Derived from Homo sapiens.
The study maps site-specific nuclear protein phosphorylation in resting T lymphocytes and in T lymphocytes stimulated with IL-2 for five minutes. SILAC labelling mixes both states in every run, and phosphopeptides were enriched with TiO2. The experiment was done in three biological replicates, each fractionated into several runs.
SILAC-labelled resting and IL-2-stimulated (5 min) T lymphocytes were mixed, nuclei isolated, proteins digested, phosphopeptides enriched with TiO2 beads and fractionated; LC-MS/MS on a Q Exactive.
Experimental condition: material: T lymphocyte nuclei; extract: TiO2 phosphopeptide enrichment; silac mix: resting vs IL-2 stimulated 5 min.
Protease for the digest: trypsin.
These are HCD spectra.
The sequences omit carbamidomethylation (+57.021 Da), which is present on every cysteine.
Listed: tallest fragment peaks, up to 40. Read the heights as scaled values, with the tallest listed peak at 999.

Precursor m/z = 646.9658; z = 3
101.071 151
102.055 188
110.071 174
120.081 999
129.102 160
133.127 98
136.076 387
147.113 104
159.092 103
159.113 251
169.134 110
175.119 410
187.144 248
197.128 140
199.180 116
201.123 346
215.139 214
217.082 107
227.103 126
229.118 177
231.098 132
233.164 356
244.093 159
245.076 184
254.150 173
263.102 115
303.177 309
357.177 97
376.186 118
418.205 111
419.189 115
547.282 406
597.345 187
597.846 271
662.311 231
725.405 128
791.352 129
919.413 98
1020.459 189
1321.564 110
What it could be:
1) IFDLQDWTQEDERDK via the M+1 peak (confidence 90%)
PTMs: none
Molecular formula: C84H124N22O31
Calculated mass: 1936.8803 Da
Share of listed intensity explained: 42%
Protein match: Succinate--CoA ligase [ADP-forming] subunit beta, mitochondrial (SUCLA2, Q9P2R7)
Protein positions: 288-302
Taxon: Homo sapiens
Observed mass: 1937.876 Da (M+1 peak)
Order taken from the database: I1-D3, L4-Q5, D6-W7, E12-D14
Identified fragments:
101.071 151 (Imm-Q)
102.055 188 (Imm-E)
110.071 174 (none)
120.081 999 (Imm-F)
129.102 160 (y1-H2O+)
133.127 98 (none)
136.076 387 (none)
147.113 104 (y1+)
159.092 103 (Imm-W)
159.113 251 (none)
169.134 110 (none)
175.119 410 (none)
187.144 248 (none)
197.128 140 (none)
199.180 116 (none)
201.123 346 (none)
215.139 214 (none)
217.082 107 (none)
227.103 126 (none)
229.118 177 (none)
231.098 132 (none)
233.164 356 (a2+)
244.093 159 (none)
245.076 184 (none)
254.150 173 (none)
263.102 115 (none)
303.177 309 (none)
357.177 97 (int. DLQ)
376.186 118 (b3+)
418.205 111 (none)
419.189 115 (none)
547.282 406 (y4+)
597.345 187 (none)
597.846 271 (none)
662.311 231 (y5+)
725.405 128 (none)
791.352 129 (y6+)
919.413 98 (y7+)
1020.459 189 (y8+)
1321.564 110 (y10+)